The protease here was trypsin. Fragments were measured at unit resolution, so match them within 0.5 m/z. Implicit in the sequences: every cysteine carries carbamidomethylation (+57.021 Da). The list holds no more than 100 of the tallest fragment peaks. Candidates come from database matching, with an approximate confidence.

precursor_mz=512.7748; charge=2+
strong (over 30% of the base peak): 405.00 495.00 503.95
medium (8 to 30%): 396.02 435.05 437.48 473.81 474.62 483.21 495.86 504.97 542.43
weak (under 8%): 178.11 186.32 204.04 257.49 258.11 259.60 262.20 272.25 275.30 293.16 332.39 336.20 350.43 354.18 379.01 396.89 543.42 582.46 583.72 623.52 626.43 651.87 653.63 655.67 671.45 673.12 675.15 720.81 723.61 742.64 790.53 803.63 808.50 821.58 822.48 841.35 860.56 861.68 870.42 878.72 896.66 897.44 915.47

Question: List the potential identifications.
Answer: TDHEPLKGK
How sure: confident, 99%

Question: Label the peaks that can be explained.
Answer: 503.95 (parent-H2O++), 405.00 (y7++), 483.21 (b4+), 542.43 (y5+), 396.02 (y7-H2O++), 671.45 (y6+), 354.18 (b3+), 821.58 (b7+), 332.39 (y3+)

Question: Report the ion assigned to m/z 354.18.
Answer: m/z 354.18 is due to b3+, that is, the first 3 residues (TDH), charge 1+.

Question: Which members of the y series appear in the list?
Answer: y3, y5, y6 and y7.

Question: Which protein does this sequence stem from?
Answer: Cytoplasmic polyadenylation element-binding protein 3 (CPEB3, Q8NE35), residues 359 to 367.